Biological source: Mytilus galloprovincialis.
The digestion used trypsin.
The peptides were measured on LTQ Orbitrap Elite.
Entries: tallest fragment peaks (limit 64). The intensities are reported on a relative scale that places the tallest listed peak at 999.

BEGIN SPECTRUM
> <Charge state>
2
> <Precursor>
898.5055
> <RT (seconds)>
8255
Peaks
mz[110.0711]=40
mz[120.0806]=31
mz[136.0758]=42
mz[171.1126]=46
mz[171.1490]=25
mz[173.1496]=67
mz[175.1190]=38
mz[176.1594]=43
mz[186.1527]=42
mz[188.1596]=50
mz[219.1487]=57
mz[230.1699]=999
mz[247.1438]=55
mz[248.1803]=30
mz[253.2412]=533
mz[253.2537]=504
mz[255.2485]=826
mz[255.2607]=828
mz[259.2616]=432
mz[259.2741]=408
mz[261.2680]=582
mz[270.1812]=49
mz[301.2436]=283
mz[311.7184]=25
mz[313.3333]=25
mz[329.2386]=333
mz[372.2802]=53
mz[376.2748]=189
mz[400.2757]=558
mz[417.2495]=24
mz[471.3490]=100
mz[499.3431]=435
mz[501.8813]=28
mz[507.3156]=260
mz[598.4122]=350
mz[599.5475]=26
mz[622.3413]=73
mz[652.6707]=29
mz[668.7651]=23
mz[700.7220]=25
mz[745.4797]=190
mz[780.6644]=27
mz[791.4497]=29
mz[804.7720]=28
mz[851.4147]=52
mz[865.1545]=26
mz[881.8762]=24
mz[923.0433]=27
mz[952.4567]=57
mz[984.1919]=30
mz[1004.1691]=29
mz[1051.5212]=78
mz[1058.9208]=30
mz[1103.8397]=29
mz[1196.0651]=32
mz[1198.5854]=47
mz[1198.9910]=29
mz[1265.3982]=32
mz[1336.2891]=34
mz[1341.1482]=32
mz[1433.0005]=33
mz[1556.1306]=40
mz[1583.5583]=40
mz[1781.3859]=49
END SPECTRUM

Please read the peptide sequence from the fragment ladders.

With m/z 898.5055 and charge 2+, the precursor has a neutral mass of 1794.996 Da.

y ladder, starting at 19.018 for water plus a proton, read from the C-terminus:
y1 376.2748: +357.2570 = K(+229.16)
y2 507.3156: +131.0408 = M
y3 622.3413: +115.0257 = D
y5 851.4147: +229.0734 = a gap, perhaps D + N
y6 952.4567: +101.0420 = T
y7 1051.5212: +99.0645 = V
y8 1198.5854: +147.0642 = F
End of the y ladder to MH+: 597.42 = unidentified residues

b series, reading in from the N-terminus, initial value a proton (1.007):
b1 329.2386: +328.2313 = V with the terminal +229.16
b2 400.2757: +71.0371 = A
b3 499.3431: +99.0674 = V
b4 598.4122: +99.0691 = V
b5 745.4797: +147.0675 = F

These steps get as far as (+229.16)-VAVVFVT[gap 229.0734]DMK(+229.16), leaving the gaps open.

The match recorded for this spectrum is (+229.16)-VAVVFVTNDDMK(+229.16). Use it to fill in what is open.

229.0734 Da is ND, whose residues add up to 229.070.
Peptide mass: 1794.996 Da (calculated).

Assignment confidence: very high
Marked peaks:
imm(F): 120.0806
intact tag: 230.1699
int(AVV): 270.1812
a1: 301.2436
b1: 329.2386
a2: 372.2802
y1: 376.2748
b2: 400.2757
int(AVVF): 417.2495
a3: 471.3490
b3: 499.3431
y2: 507.3156
b4: 598.4122
y3: 622.3413
b5: 745.4797
y5: 851.4147
y6: 952.4567
y7: 1051.5212
y8: 1198.5854